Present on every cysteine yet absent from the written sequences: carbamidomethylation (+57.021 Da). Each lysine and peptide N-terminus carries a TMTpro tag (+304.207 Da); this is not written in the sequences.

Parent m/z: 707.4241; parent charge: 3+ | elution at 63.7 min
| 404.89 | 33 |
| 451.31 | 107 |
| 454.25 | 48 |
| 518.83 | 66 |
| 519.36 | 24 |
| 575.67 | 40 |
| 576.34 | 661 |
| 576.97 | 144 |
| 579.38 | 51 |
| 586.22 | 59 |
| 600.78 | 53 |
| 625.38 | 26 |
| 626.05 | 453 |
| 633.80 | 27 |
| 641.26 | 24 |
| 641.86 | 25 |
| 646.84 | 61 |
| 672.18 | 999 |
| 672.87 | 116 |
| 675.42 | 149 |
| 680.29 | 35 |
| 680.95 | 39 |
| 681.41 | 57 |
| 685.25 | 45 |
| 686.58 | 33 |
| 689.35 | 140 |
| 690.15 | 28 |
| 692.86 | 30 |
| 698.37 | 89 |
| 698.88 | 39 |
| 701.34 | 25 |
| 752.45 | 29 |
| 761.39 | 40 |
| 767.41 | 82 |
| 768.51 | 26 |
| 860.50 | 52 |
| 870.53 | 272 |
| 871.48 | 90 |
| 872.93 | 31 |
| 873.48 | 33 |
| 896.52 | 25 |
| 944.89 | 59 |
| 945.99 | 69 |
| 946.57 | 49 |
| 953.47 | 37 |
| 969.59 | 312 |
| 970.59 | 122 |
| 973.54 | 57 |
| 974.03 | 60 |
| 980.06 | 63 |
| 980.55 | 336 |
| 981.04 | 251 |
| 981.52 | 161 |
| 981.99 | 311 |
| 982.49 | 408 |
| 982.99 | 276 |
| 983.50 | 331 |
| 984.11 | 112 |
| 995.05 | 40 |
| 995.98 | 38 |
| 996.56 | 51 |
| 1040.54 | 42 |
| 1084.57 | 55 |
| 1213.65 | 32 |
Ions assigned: 576.34: b5++; 626.05: b6++; 969.59: y9; 870.53: y8; 970.59: y9 13C; 871.48: y8 13C; 973.54: b13++; 1084.57: y10; 860.50: b11++; 686.58: y6; 1213.65: y11
Assignment: AKVEDVPSSPTLIR - 0.99
Elemental formula: C82[13C]14H164N20[15N]4O28 | Monoisotopic mass: 2119.2498 Da | Error: +0.3 ppm | Bonds covered: 7 of 13 | Observed mass: 2119.250 Da | Residues the ladder does not order: A1-V3, P7-S8, S9-T11

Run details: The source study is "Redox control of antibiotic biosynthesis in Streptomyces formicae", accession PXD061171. organism=Streptomyces formicae. Conditions of this sample: material: whole-cell biomass; medium: SFM agar; time: 5 days growth. Digestion: trypsin. Precursors were fragmented using CID; instrument: Orbitrap Eclipse. MS2 resolution: low (0.5 m/z tolerance).